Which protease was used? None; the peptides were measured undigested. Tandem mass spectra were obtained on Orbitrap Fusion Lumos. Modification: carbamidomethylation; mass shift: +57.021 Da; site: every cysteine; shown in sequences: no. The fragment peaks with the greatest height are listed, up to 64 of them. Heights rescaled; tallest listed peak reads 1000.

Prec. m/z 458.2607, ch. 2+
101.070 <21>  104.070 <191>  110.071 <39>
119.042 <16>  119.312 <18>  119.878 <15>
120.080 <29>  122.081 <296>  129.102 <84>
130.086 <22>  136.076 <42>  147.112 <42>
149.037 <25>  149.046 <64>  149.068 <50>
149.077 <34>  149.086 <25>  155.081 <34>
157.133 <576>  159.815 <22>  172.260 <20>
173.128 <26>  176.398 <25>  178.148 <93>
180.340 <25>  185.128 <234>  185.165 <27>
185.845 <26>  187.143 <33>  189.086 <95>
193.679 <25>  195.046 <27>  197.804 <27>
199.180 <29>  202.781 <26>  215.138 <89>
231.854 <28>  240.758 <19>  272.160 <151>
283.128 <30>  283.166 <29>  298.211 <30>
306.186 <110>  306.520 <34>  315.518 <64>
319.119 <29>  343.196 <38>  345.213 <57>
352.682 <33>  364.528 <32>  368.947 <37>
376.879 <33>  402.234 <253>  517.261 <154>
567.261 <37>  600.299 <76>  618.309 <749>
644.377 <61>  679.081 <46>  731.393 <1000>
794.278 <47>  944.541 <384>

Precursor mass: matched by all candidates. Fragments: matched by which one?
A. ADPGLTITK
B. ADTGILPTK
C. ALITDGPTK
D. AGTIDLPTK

C; ALITDGPTK. The b and y ion matches total 1 for A, 2 for B, 8 for C and 3 for D.

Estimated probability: 0.99
Annotated peaks:
- 147.11: y1+
- 345.21: y3+
- 402.23: y4+
- 517.26: y5+
- 618.31: y6+
- 731.39: y7+
- 185.13: b2+
- 298.21: b3+
- 129.10: y1-H2O+
- 130.09: y1-NH3+
- 600.30: y6-H2O+
- 157.13: a2+
- 155.08: internal GP
- 187.14: internal IT-CO
- 215.14: internal IT